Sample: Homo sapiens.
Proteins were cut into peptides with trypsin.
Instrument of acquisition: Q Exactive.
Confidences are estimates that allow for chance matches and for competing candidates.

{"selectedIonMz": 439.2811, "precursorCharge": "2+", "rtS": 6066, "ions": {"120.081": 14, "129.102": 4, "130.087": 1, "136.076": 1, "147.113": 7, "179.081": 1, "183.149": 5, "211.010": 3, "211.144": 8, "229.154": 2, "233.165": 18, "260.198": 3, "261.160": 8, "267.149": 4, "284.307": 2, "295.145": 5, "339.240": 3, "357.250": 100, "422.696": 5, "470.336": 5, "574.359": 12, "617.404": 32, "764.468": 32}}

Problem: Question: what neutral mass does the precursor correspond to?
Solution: 876.548 Da, obtained as 2 × (m/z − 1.00728).

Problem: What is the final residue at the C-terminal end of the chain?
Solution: Lysine [K].

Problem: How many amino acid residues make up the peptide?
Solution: 7 residues long.

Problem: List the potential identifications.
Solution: IFFLPLK, near certain, 99%

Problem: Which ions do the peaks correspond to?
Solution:
147.113  y1 +K
260.198  y2 +L
357.250  y3 +P
470.336  y4 +L
617.404  y5 +F
764.468  y6 +F
261.160  b2 +IF
129.102  y1-H2O
130.087  y1-NH3
339.240  y3-H2O
233.165  a2
183.149  int(LP-CO)
211.144  int(LP)
267.149  int(FF-CO)
295.145  int(FF)
120.081  immonium F